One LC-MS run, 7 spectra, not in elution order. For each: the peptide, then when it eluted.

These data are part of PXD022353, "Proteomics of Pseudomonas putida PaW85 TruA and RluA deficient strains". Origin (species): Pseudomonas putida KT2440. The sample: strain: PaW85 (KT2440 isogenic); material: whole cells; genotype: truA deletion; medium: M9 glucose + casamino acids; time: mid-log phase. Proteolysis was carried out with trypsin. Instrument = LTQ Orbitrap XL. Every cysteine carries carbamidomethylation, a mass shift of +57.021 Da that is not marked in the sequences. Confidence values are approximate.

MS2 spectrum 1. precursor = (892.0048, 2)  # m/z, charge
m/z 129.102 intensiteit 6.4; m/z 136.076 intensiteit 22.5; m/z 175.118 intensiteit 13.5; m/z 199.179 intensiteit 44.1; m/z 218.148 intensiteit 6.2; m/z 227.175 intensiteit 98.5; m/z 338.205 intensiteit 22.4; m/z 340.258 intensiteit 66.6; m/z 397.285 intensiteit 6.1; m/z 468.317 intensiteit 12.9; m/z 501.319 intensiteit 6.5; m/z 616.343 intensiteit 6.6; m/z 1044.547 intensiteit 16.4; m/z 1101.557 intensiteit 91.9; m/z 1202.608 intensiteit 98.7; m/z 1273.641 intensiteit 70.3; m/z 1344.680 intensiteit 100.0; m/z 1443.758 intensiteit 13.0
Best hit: LILVAATGTNNVDLAAAR - very high
Annotation: 175.118: y1 | 199.179: a2 | 227.175: b2 | 340.258: b3 | 501.319: y5 | 616.343: y6 | 1044.547: y10 | 1101.557: y11 | 1202.608: y12 | 1273.641: y13 | 1344.680: y14 | 1443.758: y15
tR = 155.8 min

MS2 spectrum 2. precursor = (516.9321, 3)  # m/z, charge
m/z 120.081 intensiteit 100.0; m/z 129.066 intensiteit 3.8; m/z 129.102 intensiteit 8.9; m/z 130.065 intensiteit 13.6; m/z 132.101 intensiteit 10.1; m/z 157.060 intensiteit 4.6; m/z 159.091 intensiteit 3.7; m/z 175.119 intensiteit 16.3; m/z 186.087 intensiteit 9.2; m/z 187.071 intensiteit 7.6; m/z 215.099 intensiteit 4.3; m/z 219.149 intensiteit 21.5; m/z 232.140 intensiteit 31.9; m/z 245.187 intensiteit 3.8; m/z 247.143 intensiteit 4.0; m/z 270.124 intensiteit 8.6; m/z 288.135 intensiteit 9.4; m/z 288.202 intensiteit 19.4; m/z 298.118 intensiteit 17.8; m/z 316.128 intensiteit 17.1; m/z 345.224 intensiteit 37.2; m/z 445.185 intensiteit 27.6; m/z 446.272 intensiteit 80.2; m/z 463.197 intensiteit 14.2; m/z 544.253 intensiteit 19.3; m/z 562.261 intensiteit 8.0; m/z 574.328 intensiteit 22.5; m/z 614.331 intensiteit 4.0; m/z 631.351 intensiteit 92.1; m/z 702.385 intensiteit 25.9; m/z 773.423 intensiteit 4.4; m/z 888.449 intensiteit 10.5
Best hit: EWFVVDAAGQTLGR - very high
Annotation: 120.081: immonium F | 129.066: int(AG) | 159.091: immonium W | 175.119: y1 | 186.087: int(GQ) | 187.071: int(DA) | 219.149: int(FV-CO) | 232.140: y2 | 247.143: int(FV) | 288.135: a2 | 298.118: b2-H2O | 316.128: b2 | 345.224: y3 | 445.185: b3-H2O | 446.272: y4 | 463.197: b3 | 544.253: b4-H2O | 562.261: b4 | 574.328: y5 | 614.331: y6-NH3 | 631.351: y6 | 702.385: y7 | 773.423: y8 | 888.449: y9
tR = 188.4 min

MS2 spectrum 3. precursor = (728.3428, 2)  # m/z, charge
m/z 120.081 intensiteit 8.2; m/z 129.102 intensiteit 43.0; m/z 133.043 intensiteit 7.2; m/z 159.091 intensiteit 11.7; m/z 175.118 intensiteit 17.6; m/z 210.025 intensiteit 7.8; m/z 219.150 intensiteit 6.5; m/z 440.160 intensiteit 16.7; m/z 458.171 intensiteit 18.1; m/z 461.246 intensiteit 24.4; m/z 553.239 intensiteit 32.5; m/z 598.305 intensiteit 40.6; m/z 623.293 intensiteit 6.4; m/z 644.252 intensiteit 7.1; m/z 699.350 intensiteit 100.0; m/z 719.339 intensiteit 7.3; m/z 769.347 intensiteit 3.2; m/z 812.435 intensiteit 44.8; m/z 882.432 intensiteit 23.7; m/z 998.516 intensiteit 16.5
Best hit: [-17.0265]-QVSCWITHTNAR - very high
Annotation: 133.043: immonium C(cam) | 159.091: immonium W | 175.118: y1 | 440.160: b4-H2O | 458.171: b4 | 461.246: y4 | 598.305: y5 | 623.293: y10++ | 644.252: b5 | 699.350: y6 | 719.339: precursor-H2O++ | 812.435: y7 | 998.516: y8
tR = 139.8 min

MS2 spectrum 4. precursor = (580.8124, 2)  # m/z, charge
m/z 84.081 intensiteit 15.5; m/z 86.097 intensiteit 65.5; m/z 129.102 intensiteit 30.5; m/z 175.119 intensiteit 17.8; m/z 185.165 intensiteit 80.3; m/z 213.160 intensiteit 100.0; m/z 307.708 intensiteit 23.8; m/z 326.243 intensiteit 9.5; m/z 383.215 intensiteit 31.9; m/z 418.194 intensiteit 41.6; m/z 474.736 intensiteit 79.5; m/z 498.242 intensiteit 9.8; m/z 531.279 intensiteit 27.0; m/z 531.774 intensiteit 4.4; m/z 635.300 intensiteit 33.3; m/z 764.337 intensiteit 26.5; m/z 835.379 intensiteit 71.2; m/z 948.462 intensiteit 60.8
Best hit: VLIAEHDHAR - very high
Annotation: 86.097: immonium L/I | 175.119: y1 | 185.165: a2 | 213.160: b2 | 326.243: b3 | 383.215: y3 | 418.194: y7++ | 474.736: y8++ | 498.242: y4 | 531.279: y9++ | 635.300: y5 | 764.337: y6 | 835.379: y7 | 948.462: y8
tR = 36.3 min

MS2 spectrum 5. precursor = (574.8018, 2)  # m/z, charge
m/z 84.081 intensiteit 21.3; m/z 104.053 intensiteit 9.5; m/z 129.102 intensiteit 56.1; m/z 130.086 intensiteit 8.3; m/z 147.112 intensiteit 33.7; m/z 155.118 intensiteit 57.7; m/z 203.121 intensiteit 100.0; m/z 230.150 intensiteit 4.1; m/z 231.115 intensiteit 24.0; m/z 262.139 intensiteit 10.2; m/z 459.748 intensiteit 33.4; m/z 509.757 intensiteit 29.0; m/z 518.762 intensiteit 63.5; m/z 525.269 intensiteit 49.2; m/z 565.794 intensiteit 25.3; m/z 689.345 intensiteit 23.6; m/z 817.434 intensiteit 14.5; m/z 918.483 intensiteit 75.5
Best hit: VMTKEQGLDK - very high
Annotation: 84.081: immonium K-NH3 | 104.053: immonium M | 129.102: y1-H2O | 130.086: y1-NH3 | 147.112: y1 | 203.121: a2 | 230.150: int(TK) | 231.115: b2 | 262.139: y2 | 459.748: y8++ | 525.269: y9++ | 565.794: precursor-H2O++ | 689.345: y6 | 817.434: y7 | 918.483: y8
tR = 34.7 min

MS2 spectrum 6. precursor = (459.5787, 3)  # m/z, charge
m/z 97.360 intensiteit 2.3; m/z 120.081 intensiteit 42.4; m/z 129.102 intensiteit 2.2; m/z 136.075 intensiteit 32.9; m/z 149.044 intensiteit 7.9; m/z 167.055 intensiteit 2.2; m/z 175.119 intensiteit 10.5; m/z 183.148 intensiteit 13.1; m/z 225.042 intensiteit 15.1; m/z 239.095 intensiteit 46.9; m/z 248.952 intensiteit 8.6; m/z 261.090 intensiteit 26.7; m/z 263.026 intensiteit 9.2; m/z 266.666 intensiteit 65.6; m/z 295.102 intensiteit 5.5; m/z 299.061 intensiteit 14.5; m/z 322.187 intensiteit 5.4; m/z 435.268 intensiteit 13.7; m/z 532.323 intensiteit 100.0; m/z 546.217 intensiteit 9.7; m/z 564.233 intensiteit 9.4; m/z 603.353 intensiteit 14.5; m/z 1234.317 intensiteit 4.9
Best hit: EETFGPLAPLFR - very high
Annotation: 120.081: immonium F | 175.119: y1 | 266.666: y4++ | 322.187: y2 | 435.268: y3 | 532.323: y4 | 546.217: b5-H2O | 564.233: b5 | 603.353: y5
tR = 216.0 min

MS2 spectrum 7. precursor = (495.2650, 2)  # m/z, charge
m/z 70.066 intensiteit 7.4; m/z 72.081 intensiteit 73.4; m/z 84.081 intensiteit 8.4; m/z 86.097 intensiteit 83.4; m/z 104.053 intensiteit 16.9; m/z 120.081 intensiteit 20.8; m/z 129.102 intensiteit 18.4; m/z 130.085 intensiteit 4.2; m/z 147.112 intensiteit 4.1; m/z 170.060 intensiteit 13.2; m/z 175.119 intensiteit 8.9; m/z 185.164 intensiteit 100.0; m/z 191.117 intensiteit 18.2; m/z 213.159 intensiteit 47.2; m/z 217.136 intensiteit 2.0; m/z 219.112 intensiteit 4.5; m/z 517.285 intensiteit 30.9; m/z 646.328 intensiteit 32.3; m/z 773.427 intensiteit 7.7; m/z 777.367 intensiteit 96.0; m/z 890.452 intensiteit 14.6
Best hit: VLMEGWVR - very high
Annotation: 72.081: immonium V | 86.097: immonium L/I | 104.053: immonium M | 175.119: y1 | 185.164: a2 | 213.159: b2 | 517.285: y4 | 646.328: y5 | 777.367: y6 | 890.452: y7
tR = 145.2 min